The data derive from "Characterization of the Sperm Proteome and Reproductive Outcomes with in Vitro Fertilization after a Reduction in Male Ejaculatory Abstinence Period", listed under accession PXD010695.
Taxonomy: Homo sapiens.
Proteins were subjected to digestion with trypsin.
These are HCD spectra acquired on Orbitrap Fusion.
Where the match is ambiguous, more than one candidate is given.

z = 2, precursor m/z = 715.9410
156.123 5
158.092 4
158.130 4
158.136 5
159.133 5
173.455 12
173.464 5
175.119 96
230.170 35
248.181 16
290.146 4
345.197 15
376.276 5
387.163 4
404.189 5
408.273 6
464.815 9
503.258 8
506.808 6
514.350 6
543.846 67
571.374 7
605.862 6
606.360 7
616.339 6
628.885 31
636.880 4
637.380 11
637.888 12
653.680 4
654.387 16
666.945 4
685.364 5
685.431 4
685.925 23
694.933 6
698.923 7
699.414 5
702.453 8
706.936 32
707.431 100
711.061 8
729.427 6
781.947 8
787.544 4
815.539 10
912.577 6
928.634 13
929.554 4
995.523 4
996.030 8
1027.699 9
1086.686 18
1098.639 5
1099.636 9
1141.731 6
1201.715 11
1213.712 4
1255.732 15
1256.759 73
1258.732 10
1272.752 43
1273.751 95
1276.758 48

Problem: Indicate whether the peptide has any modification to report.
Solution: Yes, the peptide bears a TMT 6/10/11-plex tag on the N-terminus and a TMT 6/10/11-plex tag on K2.

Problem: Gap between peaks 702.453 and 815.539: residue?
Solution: The gap comes to 113.086. The residue that fits is leucine or isoleucine (L/I), residue mass 113.084.

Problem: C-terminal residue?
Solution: Arginine, written R.

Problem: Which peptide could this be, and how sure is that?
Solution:
#1 (tmt)-DK(tmt)IIVNDR: very strong, 99%

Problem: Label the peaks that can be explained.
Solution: y(1)-NH3+ at 158.092; y(1)+ at 175.119; whole tag at 230.170; y(2)+ at 290.146; b(1)+ at 345.197; y(3)-NH3+ at 387.163; y(3)+ at 404.189; b(4)++ at 464.815; y(4)+ at 503.258; b(5)++ at 514.350; y(7)++ at 543.846; b(6)++ at 571.374; y(5)+ at 616.339; b(7)++ at 628.885; b(2)-NH3+ at 685.431; b(2)+ at 702.453; precursor-H2O++ at 706.936; precursor-NH3++ at 707.431; y(6)+ at 729.427; a(3)+ at 787.544; b(3)+ at 815.539; b(5)+ at 1027.699; y(7)+ at 1086.686; b(6)+ at 1141.731; b(7)+ at 1256.759

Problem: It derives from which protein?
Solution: RNA-splicing ligase RtcB homolog (RTCB, Q9Y3I0), residues 284 to 291.

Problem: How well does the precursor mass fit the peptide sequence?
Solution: Computed m/z 715.9402, giving +1.1 ppm error.

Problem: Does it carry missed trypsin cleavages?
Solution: 1 missed: after K2.